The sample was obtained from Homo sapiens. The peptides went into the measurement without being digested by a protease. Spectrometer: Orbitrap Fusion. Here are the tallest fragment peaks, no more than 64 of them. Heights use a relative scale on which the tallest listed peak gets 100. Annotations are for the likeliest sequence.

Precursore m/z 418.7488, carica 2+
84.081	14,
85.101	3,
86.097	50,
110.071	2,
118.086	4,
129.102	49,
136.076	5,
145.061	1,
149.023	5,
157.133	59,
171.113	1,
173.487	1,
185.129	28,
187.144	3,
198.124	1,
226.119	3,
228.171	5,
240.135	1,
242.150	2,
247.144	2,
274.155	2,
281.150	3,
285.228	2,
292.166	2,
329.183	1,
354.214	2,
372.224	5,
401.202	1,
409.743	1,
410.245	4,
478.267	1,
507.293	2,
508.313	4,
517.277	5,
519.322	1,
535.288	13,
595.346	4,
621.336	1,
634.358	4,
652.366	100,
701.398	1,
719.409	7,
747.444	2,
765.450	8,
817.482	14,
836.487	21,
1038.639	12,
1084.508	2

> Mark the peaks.
y1 +V = 118.086, y2 +Y = 281.150, y4 +VK = 508.313, y5 +S = 595.346, y6 +G = 652.366, y7 +L = 765.450, b2 +AL = 185.129, b3 +G = 242.150, b4 +S = 329.183, b7 +VKY = 719.409, y6-H2O = 634.358, y7-H2O = 747.444, b7-H2O = 701.398, a2 = 157.133, prec-H2O²⁺ = 409.743, prec = 836.487, GS internal = 145.061, LG internal = 171.113, VK internal = 228.171, KY internal = 292.166, GSVK internal = 372.224, SVKY internal = 478.267, imm K-NH3 = 84.081, imm L/I = 86.097, imm Y = 136.076

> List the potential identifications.
ALGSVKYV, 0.99

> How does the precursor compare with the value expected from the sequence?
The error is +3.2 ppm, given a calculated m/z of 418.7475.